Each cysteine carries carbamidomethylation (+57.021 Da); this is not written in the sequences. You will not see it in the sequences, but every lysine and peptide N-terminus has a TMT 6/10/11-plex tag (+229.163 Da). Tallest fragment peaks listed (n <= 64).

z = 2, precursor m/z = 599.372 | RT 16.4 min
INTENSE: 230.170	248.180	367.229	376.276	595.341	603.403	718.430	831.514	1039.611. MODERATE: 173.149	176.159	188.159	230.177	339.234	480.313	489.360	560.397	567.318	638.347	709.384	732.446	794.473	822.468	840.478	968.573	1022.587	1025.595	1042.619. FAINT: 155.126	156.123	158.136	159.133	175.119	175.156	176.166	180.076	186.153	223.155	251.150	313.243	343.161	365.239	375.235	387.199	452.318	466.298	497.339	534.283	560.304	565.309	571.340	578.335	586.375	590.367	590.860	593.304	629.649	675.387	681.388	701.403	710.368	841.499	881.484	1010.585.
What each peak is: y1 at 376.276, y2 at 489.360, y3 at 560.397, y5 at 732.446, y6 at 831.514, b1 at 367.229, b2 at 466.298, b4 at 638.347, b5 at 709.384, b6 at 822.468, a1 at 339.234, a5 at 681.388, a6 at 794.473, prec-H2O²⁺ at 590.367, prec-NH3²⁺ at 590.860, int. VGDA at 343.161, intact tag at 230.170
Best hit: HVGDALK [98%]
PTMs: only the fixed ones; Molecular formula: C48[13C]8H94N12[15N]2O14; Calculated mass: 1196.7283 Da; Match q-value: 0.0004

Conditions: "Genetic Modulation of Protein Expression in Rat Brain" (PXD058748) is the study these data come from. This sample is of Rattus norvegicus origin. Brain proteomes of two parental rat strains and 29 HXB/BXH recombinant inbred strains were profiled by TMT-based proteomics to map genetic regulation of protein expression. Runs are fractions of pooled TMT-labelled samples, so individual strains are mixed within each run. Proteins were proteolysed with trypsin. Peptides were fragmented with HCD and the spectra were recorded on Orbitrap Fusion.